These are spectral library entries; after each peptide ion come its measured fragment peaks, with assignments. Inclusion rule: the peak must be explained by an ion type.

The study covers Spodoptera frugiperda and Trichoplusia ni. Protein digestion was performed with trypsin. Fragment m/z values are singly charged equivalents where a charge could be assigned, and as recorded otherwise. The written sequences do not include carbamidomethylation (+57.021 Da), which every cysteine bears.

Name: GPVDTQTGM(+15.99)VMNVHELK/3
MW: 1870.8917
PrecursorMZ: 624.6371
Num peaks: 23
127.087 74 a2
129.102 12 y1-H2O
147.113 11 y1
155.082 100 b2
226.155 11 a3
230.115 13 int(TQ)
254.150 17 b3
260.197 12 y2
369.177 14 b4
389.241 11 y3
526.299 49 y4
607.362 9 y5-H2O
692.833 16 y12-H2O^2
739.413 64 y6
752.369 11 y13^2
809.878 13 y14^2
810.386 16 y14^2 iso1
870.453 77 y7
969.519 57 y8
984.438 9 b10-H2O
1116.556 9 y9
1173.580 34 y10
1274.633 45 y11
Confidence: firm, 99%

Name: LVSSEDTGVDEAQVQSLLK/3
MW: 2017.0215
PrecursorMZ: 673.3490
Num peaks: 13
129.102 17 y1-H2O
130.087 44 y1-NH3
147.113 58 y1
185.165 98 a2
213.160 21 b2
260.196 14 y2
460.320 24 y4
588.372 42 y5
687.442 100 y6
771.354 19 b8-H2O
815.503 71 y7
886.547 17 y8
1130.618 43 y10
Confidence: firm, 99%